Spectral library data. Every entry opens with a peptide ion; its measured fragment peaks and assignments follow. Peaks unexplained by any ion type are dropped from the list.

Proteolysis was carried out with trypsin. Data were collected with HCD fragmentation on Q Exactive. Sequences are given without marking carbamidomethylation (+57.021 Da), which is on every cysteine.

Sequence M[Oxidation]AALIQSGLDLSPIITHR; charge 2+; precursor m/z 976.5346
198.088 = 8 [int(QS-H2O)]
216.098 = 8 [int(QS)]
219.080 = 100 [b2]
226.119 = 17 [b3-CH4SO]
262.121 = 15 [a3]
290.118 = 84 [b3]
339.204 = 17 [b4-CH4SO]
375.206 = 11 [a4]
403.202 = 50 [b4]
413.226 = 18 [y3]
736.447 = 33 [y6]
936.560 = 69 [y8]
1051.592 = 17 [y9]
1221.698 = 36 [y11]
1418.774 = 14 [y13-H2O]
1419.762 = 41 [y13-NH3]
1436.790 = 40 [y13]
1549.873 = 35 [y14]
Reliability: 99%